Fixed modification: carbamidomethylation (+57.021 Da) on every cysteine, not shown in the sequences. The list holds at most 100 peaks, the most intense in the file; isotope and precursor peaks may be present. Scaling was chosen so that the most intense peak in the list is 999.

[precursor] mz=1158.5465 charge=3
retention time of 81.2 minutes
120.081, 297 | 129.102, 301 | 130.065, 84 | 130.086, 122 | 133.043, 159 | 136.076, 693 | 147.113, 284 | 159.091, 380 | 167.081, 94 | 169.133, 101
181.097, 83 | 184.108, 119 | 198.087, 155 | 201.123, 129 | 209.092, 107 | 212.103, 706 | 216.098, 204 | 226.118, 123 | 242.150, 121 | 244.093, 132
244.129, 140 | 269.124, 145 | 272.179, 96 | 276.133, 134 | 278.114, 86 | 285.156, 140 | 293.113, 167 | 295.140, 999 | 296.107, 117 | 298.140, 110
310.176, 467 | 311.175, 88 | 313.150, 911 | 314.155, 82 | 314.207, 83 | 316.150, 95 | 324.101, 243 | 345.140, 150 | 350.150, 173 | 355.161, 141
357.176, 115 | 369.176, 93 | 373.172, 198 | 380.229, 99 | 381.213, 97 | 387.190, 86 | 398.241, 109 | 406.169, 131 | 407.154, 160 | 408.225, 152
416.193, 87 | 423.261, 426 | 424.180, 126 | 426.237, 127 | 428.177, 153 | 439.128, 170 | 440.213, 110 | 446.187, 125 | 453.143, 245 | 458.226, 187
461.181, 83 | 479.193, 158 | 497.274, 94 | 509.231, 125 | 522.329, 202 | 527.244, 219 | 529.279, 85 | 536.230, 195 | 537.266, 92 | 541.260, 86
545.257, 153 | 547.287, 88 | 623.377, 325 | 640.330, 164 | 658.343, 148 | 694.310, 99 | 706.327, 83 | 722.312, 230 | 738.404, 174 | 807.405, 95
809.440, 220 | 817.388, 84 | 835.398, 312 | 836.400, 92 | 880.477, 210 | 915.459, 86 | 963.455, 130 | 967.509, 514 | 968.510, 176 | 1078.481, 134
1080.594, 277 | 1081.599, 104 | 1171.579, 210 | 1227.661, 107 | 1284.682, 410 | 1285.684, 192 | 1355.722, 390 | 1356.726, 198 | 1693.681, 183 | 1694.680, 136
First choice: DKEYWIQDYCYEPNTIAGFISAADTVLYK
Certainty: 0.99
Theoretical neutral mass: 3472.6173 Da
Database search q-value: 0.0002
Protein: Lipoprotein (TDE_2390, Q73JM7)
Organism: Treponema denticola
Residues whose order the peaks leave open: D1-K2, Y9-E12, P13-I16
Interpreted peaks: Imm-F (120.081) | y(1)-H2O (129.102) | y(1)-NH3 (130.086) | Imm-C(cam) (133.043) | Imm-Y (136.076) | y(1) (147.113) | Imm-W (159.091) | b(2)-H2O (226.118) | int. IAG (242.150) | b(2) (244.129) | int. AGF (276.133) | int. PNT-H2O (295.140) | int. DTV-H2O (298.140) | y(2) (310.176) | int. PNT (313.150) | int. PNT iso1 (314.155) | int. TVL (314.207) | int. DTV (316.150) | int. SAAD (345.140) | b(3)-H2O (355.161) | int. IQD (357.176) | b(3) (373.172) | int. ADTV (387.190) | int. QDY (407.154) | y(3) (423.261) | int. PNTI (426.237) | int. DYC (439.128) | int. CYE (453.143) | int. EYW-H2O (461.181) | int. EYW (479.193) | int. PNTIA (497.274) | y(4) (522.329) | b(4) (536.230) | y(5) (623.377) | b(5) (722.312) | y(6) (738.404) | a(6) (807.405) | y(7) (809.440) | b(6)-H2O (817.388) | b(6) (835.398) | b(6) iso1 (836.400) | y(8) (880.477) | b(7) (963.455) | y(9) (967.509) | y(9) iso1 (968.510) | b(8) (1078.481) | y(10) (1080.594) | y(10) iso1 (1081.599) | y(11) (1227.661) | y(12) (1284.682) | y(12) iso1 (1285.684) | y(13) (1355.722) | y(13) iso1 (1356.726) | b(12) (1693.681) | b(12) iso1 (1694.680)

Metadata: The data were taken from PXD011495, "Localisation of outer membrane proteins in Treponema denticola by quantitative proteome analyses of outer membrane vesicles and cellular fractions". Sample species: Treponema denticola ATCC 35405. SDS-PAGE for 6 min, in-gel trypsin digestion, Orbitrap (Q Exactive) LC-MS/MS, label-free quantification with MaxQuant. Recorded for this sample: strain: ATCC 35405. The digestion used trypsin. These spectra were measured on Q Exactive.